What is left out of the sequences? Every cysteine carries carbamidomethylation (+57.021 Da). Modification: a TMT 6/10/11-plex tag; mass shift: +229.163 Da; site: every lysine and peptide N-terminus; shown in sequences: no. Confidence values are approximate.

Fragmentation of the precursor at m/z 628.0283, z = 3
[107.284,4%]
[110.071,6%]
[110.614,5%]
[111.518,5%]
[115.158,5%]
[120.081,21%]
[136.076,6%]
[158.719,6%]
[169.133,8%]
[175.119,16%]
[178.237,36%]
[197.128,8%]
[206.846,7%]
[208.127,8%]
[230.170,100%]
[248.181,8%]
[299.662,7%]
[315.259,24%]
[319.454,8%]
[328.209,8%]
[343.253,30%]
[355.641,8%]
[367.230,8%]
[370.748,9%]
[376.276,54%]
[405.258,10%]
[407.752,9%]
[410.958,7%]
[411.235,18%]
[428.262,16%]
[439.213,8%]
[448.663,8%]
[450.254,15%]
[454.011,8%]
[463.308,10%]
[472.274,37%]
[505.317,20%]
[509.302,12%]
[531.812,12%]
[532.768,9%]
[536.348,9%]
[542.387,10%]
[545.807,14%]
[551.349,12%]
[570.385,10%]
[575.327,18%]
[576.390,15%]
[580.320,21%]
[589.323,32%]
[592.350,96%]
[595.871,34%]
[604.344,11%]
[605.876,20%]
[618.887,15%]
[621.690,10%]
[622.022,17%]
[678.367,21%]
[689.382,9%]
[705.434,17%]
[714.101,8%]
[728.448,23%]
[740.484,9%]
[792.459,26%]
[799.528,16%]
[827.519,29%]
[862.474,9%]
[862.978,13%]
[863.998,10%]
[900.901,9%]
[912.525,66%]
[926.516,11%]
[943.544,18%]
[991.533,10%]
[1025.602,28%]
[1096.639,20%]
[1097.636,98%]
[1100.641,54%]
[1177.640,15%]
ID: RLVSEEFSISEK - very high, 99%
Formula: C78[13C]8H142N18[15N]2O26; Calculated mass: 1881.0613 Da; Error: +0.9 ppm; Explained intensity: 36%; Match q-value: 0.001; Species: Felis catus; Measured neutral mass: 1881.063 Da; Order not shown by the fragments: R1-E5
Annotated peaks: 120.081 -> immonium F; 230.170 -> whole tag; 376.276 -> y1; 407.752 -> b5²⁺; 472.274 -> b6²⁺; 505.317 -> y2; 545.807 -> b7²⁺; 575.327 -> y3-NH3; 580.320 -> b8-H2O²⁺; 589.323 -> b8²⁺; 592.350 -> y3; 622.022 -> precursor-H2O³⁺; 689.382 -> b10²⁺; 705.434 -> y4; 792.459 -> y5; 926.516 -> b6-NH3; 943.544 -> b6; 1177.640 -> b8

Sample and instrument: The analysed material came from Felis catus. Experimental condition: material: kidney medulla. Digestion protease: trypsin. What were the spectra measured on? Orbitrap Fusion Lumos.